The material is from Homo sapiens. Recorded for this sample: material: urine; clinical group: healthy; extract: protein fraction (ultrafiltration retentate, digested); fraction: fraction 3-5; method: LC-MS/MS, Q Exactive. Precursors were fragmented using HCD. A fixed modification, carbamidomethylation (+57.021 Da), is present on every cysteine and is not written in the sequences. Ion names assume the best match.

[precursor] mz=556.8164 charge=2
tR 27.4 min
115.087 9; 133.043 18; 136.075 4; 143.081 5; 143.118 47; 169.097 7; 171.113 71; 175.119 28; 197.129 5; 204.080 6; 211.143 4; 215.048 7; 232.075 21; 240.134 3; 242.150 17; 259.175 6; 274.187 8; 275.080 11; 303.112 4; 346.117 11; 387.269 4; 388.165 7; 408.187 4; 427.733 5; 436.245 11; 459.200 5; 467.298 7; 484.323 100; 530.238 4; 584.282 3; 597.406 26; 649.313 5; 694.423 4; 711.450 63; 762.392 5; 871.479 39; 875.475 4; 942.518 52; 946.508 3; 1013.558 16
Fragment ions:
int AA-CO: 115.09
imm C(cam): 133.04
int AA: 143.08
a2+: 143.12
b2+: 171.11
y1+: 175.12
int AC-CO: 204.08
int LP: 211.14
int AC: 232.08
b3+: 242.15
y2+: 274.19
int CN: 275.08
int AAC: 303.11
int ACN: 346.12
y3+: 387.27
int CNL: 388.17
y7-NH3++: 427.73
y7++: 436.25
int ACNL: 459.20
y4-NH3+: 467.30
y4+: 484.32
y5+: 597.41
y6-NH3+: 694.42
y6+: 711.45
y7+: 871.48
y8+: 942.52
y9+: 1013.56
Top candidate: VAACNLPIVR (confidence 99%)
Modified residues: only the fixed ones
Elemental formula: C48H85N15O13S
Calculated mass: 1111.6172 Da
Species: Homo sapiens